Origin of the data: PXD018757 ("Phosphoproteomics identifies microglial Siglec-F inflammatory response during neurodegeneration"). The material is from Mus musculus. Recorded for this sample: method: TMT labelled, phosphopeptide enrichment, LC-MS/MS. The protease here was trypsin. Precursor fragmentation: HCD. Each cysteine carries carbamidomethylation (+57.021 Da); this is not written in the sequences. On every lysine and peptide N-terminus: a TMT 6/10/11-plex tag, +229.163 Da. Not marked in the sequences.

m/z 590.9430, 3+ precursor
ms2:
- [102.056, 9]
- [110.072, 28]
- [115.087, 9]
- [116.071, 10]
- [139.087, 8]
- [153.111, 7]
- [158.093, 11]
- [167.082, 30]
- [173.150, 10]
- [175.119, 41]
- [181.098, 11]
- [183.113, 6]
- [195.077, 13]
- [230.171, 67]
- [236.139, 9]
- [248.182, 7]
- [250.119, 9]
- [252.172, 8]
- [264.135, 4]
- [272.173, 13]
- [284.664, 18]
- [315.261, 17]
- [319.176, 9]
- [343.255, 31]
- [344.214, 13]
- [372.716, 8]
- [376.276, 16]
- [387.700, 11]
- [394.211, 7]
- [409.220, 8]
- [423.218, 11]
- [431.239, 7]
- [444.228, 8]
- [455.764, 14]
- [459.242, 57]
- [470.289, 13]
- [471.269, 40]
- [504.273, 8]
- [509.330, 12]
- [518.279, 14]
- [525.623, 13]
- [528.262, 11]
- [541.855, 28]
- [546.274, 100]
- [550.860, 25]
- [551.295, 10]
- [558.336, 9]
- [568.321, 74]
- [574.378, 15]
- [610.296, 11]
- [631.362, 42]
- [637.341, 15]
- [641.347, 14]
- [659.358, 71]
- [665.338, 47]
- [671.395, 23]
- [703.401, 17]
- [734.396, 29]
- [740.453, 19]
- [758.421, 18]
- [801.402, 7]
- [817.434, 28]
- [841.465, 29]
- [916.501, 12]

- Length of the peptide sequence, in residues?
  It contains 13 residues.

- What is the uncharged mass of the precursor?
  Mass (neutral) 1769.807 Da, computed as (m/z − 1.00728) × 3.

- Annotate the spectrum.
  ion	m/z
y1	175.119
y4	471.269
y4^2	236.139
y5	568.321
y5^2	284.664
b1	344.214
b2	459.242
b3	546.274
b4	659.358
b5	758.421
y1-17	158.093
y5-17	551.295
y6-98	637.341
y6-98^2	319.176
y7-98	734.396
b3-18	528.262
b4-18	641.347
b6-98	841.465
a3	518.279
a4	631.362
int PPQA	394.211
tag ion	230.171

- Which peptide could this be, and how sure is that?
  NDSIVT[Phospho]PS[Phospho]PPQAR, 99%